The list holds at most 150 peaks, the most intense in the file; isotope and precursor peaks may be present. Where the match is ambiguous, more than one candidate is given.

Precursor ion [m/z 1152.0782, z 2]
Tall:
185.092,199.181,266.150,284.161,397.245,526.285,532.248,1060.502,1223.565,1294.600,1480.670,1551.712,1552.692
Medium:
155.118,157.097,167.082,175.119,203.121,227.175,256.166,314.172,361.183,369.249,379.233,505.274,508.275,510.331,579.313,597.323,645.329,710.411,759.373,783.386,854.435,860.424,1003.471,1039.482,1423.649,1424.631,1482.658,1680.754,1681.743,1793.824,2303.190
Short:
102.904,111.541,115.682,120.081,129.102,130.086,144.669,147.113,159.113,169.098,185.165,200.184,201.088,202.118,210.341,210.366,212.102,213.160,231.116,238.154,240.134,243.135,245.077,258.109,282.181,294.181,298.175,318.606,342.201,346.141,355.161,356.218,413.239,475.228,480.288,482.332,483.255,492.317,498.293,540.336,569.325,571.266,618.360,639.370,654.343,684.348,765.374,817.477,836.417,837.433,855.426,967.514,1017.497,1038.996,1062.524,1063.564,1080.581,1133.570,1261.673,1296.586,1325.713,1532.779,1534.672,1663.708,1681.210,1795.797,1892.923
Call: LIPSVLEAGEAYGE(me)TNIGNGER, probable, 90%
Mods: methylation on E14 | Calculated monoisotopic mass: 2302.1441 Da | Mass error: -1.0 ppm | Bonds covered: 18 of 21 | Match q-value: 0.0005 | Protein match: Arginine--tRNA ligase (argS, P46906) | Organism: Bacillus subtilis | Order not fixed by the main ion series: P3-S4, G20-E21
Peak labels: 175.119: y1+; 361.183: y3+; 475.228: y4+; 532.248: y5+; 645.329: y6+; 759.373: y7+; 860.424: y8+; 1003.471: y9+; 1060.502: y10+; 1223.565: y11+; 1294.600: y12+; 1423.649: y13+; 1480.670: y14+; 1551.712: y15+; 1680.754: y16+; 1793.824: y17+; 1892.923: y18+; 1038.996: y20++; 227.175: b2+; 510.331: b5+; 1080.581: b11+; 1534.672: y15-NH3+; 1663.708: y16-NH3+; 492.317: b5-H2O+; 199.181: a2+; 482.332: a5+; 157.097: int. PS-CO; 167.082: int. PS-H2O; 185.092: int. PS; 185.165: int. VL-CO; 201.088: int. EA; 213.160: int. VL; 243.135: int. LE; 258.109: int. EAG; 266.150: int. PSV-H2O; 284.161: int. PSV; 298.175: int. IPS; 314.172: int. LEA; 342.201: int. VLE; 397.245: int. IPSV; 413.239: int. VLEA; 526.285: int. PSVLE; 597.323: int. PSVLEA; 200.184: a2+ 13C

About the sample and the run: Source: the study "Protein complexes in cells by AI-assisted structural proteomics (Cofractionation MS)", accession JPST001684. The biological source of the sample is Bacillus subtilis subsp. subtilis str. 168. Experimental condition: strain: 168. Protein digestion was performed with trypsin. Spectra were acquired on Q Exactive.